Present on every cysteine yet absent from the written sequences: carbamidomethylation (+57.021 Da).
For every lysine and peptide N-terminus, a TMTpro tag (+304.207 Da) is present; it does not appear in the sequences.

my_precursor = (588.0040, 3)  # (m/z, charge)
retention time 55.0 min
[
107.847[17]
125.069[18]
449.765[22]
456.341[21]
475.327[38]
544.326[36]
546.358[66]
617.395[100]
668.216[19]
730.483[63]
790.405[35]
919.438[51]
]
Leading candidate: LGAALIEMDQQLR
Probability: 0.99
Could also be: none
Monoisotopic mass: 1760.9779 Da
Precursor mass error: +6.9 ppm
Explained intensity: 80%
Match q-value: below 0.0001
Observed mass: 1760.990 Da
Order not fixed by the main ion series: L1-G2, M8-D9, Q10-R13
Assignments:
y4+: 544.326
y6+: 790.405
y7+: 919.438
b2+: 475.327
b3+: 546.358
b4+: 617.395
b5+: 730.483

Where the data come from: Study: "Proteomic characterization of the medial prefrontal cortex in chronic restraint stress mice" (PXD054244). Organism(s): Mus musculus. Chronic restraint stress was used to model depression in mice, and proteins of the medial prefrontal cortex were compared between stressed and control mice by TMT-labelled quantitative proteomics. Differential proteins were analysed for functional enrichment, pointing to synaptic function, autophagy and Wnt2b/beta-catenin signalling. Recorded for this sample: material: medial prefrontal cortex. Peptides were generated by digestion with trypsin. Acquisition instrument: Orbitrap Fusion Lumos.